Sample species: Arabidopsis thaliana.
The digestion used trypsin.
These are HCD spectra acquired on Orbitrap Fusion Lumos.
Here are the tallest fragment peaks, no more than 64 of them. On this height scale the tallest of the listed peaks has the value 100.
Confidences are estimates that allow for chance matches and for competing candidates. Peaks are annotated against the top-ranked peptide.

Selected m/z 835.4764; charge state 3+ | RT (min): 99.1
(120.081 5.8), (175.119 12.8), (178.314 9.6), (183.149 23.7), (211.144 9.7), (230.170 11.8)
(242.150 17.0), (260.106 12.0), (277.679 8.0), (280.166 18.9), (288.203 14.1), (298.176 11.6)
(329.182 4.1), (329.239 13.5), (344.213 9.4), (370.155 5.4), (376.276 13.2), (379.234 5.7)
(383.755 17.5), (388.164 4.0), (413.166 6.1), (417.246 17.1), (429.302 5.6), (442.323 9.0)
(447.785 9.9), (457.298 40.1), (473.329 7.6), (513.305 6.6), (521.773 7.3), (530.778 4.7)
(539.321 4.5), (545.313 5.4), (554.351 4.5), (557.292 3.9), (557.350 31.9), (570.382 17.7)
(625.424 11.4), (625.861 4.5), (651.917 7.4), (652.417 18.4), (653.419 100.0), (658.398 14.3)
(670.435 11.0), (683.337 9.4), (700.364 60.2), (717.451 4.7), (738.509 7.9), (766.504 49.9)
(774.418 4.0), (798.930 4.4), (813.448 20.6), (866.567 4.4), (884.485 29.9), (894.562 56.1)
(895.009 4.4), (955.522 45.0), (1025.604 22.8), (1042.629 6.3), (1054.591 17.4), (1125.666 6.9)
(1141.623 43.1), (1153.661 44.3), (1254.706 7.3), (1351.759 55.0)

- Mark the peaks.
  [(175.119, "y1 +R"), (288.203, "y2 +L"), (417.246, "y3 +E"), (700.364, "y6 +PAD"), (813.448, "y7 +I"), (884.485, "y8 +A"), (955.522, "y9 +A"), (1054.591, "y10 +V"), (1141.623, "y11 +S"), (1254.706, "y12 +I"), (1351.759, "y13 +P"), (344.213, "b1 +[TMT6plex]-N"), (457.298, "b2 +L"), (554.351, "b3 +P"), (653.419, "b4 +V"), (766.504, "b5 +I"), (894.562, "b6 +Q"), (1025.604, "b7 +M"), (1153.661, "b8 +Q"), (683.337, "y6-17"), (429.302, "a2"), (625.424, "a4"), (738.509, "a5"), (866.567, "a6"), (1125.666, "a8"), (183.149, "internal-LP-28"), (211.144, "internal-LP"), (242.150, "internal-IQ"), (260.106, "internal-QM"), (280.166, "internal-PIS-18"), (298.176, "internal-PIS"), (329.182, "internal-SVAA"), (388.164, "internal-QMQ"), (413.166, "internal-PADE"), (539.321, "internal-PISVAA"), (230.170, "intact tag")]

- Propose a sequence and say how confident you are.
  [TMT6plex]-NLPVIQMQPISVAAIPADELR, probability 99%

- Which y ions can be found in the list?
  y1, y2, y3, y6, y7, y8, y9, y10, y11, y12 and y13.

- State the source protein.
  Receptor-like cytoplasmic kinase 1 (CARK1, Q9LUT0), residues 43 to 63 (not unique: other genes encoding it, 1).

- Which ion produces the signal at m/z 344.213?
  m/z: 344.213 | Ion: b1 | Description: the first residue (N), charge 1+